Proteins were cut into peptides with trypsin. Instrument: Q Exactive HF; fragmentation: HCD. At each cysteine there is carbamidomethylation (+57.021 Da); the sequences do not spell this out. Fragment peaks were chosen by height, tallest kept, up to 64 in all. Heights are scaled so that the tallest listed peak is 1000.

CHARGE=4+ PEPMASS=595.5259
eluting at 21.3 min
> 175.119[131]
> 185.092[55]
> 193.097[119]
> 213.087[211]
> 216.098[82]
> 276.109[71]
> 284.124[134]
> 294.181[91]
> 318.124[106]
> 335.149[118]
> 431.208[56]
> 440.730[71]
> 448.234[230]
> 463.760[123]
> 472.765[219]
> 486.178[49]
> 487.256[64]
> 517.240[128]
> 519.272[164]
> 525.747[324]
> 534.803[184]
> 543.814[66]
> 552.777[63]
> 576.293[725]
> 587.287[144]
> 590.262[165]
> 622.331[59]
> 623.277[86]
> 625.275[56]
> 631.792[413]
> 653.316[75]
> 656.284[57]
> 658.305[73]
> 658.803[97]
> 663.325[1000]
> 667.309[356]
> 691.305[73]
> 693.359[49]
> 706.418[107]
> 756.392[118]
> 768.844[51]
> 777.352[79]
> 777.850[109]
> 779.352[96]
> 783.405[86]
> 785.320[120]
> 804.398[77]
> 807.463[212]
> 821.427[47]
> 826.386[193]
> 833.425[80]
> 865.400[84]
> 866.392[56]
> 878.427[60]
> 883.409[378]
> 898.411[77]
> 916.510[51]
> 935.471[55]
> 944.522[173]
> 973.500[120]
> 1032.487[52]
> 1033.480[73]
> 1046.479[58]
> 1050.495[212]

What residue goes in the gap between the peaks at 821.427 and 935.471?
The step is 114.044; asparagine (N) has residue mass 114.043 and matches it.

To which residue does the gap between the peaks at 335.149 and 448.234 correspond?
Observed 113.085, residue mass 113.084, matched to leucine or isoleucine (L/I).

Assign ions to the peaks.
175.119: y1
185.092: internal-DP-CO
213.087: internal-DP
216.098: internal-SGA
284.124: internal-PDA
318.124: y2-NH3
335.149: y2
431.208: y3-NH3
448.234: y3
517.240: b9-NH3^2+
519.272: y4
525.747: b9^2+
576.293: y5
622.331: b5
623.277: b11-NH3^2+
631.792: b11^2+
658.305: b12-H2O^2+
658.803: b12-NH3^2+
663.325: y6
667.309: b12^2+
768.844: b14-NH3^2+
777.352: b14^2+
777.850: b14^2+ M+1
804.398: b7-NH3
821.427: b7
826.386: y7
865.400: y8-H2O
883.409: y8
935.471: b8
1032.487: b9-H2O
1046.479: y9
1050.495: b9

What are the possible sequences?
KLENHAQNDPDAYGYSGALCR, probability 99%

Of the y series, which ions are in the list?
y1, y2, y3, y4, y5, y6, y7, y8 and y9.

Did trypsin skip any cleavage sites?
1, C-terminal to K1.